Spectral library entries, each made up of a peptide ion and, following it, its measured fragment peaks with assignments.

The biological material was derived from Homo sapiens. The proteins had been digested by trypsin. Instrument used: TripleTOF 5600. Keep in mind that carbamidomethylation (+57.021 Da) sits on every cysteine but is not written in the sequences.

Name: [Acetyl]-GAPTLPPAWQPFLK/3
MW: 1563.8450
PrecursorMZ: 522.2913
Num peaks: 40
86.10 14 imm L/I
120.08 14 imm F
159.09 26 imm W
171.07 26 b2+
181.10 12
187.09 14
245.14 31
260.20 12 y2+
266.15 19
294.18 14
351.17 26 b4-H2O+
355.18 14
358.22 16
369.19 14
409.23 19
409.26 21
437.26 16
464.27 17
473.25 17
493.77 16 y8++
498.27 12
504.32 100 y4+
533.32 16
542.31 64 y9++
549.33 12
572.32 15
577.32 19
577.34 30
614.38 26
615.36 19 y5-NH3+
616.34 15
632.38 21 y5+
671.38 12
783.42 14
818.45 40 y6+
889.51 21
986.53 16 y8+
1083.59 33 y9+
1083.63 21
1084.61 23
ID confidence: 99%